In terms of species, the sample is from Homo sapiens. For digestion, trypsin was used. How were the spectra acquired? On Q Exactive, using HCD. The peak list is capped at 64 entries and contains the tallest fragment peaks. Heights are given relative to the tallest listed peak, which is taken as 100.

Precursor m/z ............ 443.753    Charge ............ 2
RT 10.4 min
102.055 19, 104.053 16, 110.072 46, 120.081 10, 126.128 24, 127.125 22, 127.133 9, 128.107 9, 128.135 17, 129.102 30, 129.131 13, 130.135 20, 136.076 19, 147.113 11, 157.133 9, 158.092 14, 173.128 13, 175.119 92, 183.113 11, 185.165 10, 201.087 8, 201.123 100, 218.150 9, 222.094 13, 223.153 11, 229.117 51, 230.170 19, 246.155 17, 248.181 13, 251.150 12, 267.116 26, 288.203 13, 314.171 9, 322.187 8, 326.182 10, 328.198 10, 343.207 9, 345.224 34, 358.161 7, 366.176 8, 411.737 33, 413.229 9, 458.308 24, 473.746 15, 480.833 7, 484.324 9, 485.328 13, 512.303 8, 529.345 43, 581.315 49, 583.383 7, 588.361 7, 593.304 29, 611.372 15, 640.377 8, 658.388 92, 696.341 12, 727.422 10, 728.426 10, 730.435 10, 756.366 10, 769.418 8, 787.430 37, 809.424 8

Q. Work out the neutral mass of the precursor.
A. With 1.00728 as the proton mass, (m/z − 1.00728) × 2 = 885.491 Da.

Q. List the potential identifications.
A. {"VEEAIVAR": "confident, 99%"}

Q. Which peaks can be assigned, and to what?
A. E immonium (102.055) | y1-NH3+ (158.092) | y1+ (175.119) | internal EA (201.087) | a2+ (201.123) | b2+ (229.117) | y2+ (246.155) | internal EAI (314.171) | y3-NH3+ (328.198) | y3+ (345.224) | b3+ (358.161) | y4+ (458.308) | y5+ (529.345) | y6-H2O+ (640.377) | y6+ (658.388) | y7-H2O+ (769.418) | y7+ (787.430)
Likely also present: VTAIHIDPATHR (3+), giving y3+ (413.229) | y5+ (581.315) | y6+ (696.341) | y7+ (809.424)